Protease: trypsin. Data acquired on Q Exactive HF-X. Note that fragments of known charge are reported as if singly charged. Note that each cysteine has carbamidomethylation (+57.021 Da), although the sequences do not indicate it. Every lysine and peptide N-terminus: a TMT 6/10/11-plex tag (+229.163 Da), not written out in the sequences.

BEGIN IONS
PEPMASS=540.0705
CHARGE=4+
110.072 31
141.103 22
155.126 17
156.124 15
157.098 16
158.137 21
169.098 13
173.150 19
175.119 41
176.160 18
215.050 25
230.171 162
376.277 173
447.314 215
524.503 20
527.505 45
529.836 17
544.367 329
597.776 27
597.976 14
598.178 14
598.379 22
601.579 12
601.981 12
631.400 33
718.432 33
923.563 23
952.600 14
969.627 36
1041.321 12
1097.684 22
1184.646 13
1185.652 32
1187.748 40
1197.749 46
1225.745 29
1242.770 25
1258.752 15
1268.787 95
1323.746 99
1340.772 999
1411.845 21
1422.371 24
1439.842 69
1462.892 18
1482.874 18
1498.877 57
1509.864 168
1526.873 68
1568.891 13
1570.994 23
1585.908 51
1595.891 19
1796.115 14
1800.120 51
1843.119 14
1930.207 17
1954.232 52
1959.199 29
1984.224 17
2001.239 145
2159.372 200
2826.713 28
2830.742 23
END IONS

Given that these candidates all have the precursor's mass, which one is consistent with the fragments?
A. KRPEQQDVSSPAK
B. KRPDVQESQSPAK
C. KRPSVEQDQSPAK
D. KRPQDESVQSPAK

A
A count of matched b and y ions gives 11 for A, 5 for B, 5 for C and 5 for D.

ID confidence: secure, 99%
What each peak is: {"141.10": "int PA-CO", "169.10": "int PA", "230.17": "cleaved tag", "376.28": "y1", "447.31": "y2", "544.37": "y3", "631.40": "y4", "718.43": "y5", "952.60": "b4-NH3", "969.63": "b4", "1097.68": "b5", "1197.75": "a6", "1225.75": "b6", "1323.75": "b7-NH3", "1340.77": "b7", "1411.85": "a8", "1439.84": "b8", "1498.88": "a9", "1526.87": "b9", "1595.89": "b10-H2O"}